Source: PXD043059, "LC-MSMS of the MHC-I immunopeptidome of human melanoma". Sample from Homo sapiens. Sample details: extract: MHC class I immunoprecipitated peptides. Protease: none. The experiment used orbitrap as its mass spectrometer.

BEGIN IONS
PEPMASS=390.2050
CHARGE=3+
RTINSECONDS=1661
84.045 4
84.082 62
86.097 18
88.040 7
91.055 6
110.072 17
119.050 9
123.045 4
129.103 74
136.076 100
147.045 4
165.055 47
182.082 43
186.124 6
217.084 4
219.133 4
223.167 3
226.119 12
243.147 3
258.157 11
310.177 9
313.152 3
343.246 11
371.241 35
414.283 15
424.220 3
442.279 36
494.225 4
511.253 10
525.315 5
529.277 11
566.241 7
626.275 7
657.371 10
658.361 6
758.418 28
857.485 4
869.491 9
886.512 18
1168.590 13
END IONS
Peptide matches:
#1 RTLATDSNKY, probability 99%
Formula: C49H81N15O18
Calculated monoisotopic mass: 1167.5884 Da
Bond coverage: 8 of 9
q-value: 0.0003
Taxon: Homo sapiens
Peaks accounted for: K-NH3 immonium at 84.082, L/I immonium at 86.097, D immonium at 88.040, Y immonium at 136.076, y1 at 182.082, b3++ at 186.124, int. TD at 217.084, int. NK at 243.147, b2 at 258.157, y2 at 310.177, a3 at 343.246, b3 at 371.241, a4 at 414.283, y3 at 424.220, b4 at 442.279, y4-NH3 at 494.225, y4 at 511.253, b5-H2O at 525.315, y5 at 626.275